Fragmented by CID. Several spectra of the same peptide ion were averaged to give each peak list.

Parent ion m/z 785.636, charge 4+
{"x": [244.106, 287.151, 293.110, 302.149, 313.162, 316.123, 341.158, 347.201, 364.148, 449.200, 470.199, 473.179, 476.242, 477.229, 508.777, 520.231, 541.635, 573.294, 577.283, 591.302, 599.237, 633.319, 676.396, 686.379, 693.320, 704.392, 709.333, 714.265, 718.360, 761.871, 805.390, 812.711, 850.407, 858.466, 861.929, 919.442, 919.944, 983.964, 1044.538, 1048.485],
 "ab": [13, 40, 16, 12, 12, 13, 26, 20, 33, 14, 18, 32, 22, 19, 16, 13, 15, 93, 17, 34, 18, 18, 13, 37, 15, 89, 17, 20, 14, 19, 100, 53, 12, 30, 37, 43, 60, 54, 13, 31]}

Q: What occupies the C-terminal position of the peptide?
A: R, that is, arginine.

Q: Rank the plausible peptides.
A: VKYEALPGWEEDISSIRDYSDLPETAR
Estimated confidence: near certain
Other contenders: none

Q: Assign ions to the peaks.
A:
- 244.106: int. GW
- 287.151: y5++
- 293.110: int. YE
- 316.123: int. WE
- 341.158: int. PGW
- 347.201: y3+
- 364.148: int. YEA
- 470.199: int. PGWE
- 476.242: y4+
- 477.229: int. YEAL
- 573.294: y5+
- 599.237: int. PGWEE
- 676.396: a6+
- 686.379: y6+
- 704.392: b6+
- 709.333: b12++
- 714.265: int. PGWEED
- 718.360: y12++
- 761.871: y13++
- 805.390: y14++
- 812.711: y21+++
- 850.407: y22+++
- 858.466: b8+
- 861.929: y15++
- 919.442: y16++
- 919.944: y16++ iso1
- 983.964: y17++
- 1044.538: b9+
- 1048.485: y18++

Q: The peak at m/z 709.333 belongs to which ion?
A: The peak at m/z 709.333 is the ion b12++, which here means the first 12 residues (VKYEALPGWEED), charge 2+.

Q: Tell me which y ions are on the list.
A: y3, y4, y5, y6, y12, y13, y14, y15, y16, y17, y18, y21 and y22.